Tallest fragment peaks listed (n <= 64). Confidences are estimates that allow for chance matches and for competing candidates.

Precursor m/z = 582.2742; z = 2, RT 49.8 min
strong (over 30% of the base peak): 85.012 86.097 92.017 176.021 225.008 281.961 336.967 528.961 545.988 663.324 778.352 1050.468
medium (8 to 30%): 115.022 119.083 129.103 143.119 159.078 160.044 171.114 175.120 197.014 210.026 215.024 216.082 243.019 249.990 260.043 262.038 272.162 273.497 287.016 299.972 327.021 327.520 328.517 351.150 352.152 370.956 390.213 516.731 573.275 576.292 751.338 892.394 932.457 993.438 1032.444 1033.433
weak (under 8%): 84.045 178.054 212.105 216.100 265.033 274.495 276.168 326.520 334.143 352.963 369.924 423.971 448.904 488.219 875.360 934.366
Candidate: IGTNDSWNTR
Reliability: 99%
Mods: none | Formula: C48H74N16O18 | Precursor mass error: -2.4 ppm | Intensity explained: 36% | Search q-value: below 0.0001 | Observed mass: 1162.534 Da
Matched peaks: imm(L/I) = 86.097 | a2 = 143.119 | b2 = 171.114 | y1 = 175.120 | b3 = 272.162 | y2 = 276.168 | y3 = 390.213 | y8-18(2+) = 488.219 | y9-18(2+) = 516.731 | precursor-18(2+) = 573.275 | y4 = 576.292 | y5 = 663.324 | y6 = 778.352 | y7-17 = 875.360 | y7 = 892.394 | y8 = 993.438 | y9-17 = 1033.433 | y9 = 1050.468

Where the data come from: For digestion, trypsin was used. Mass spectrometer used: Q Exactive.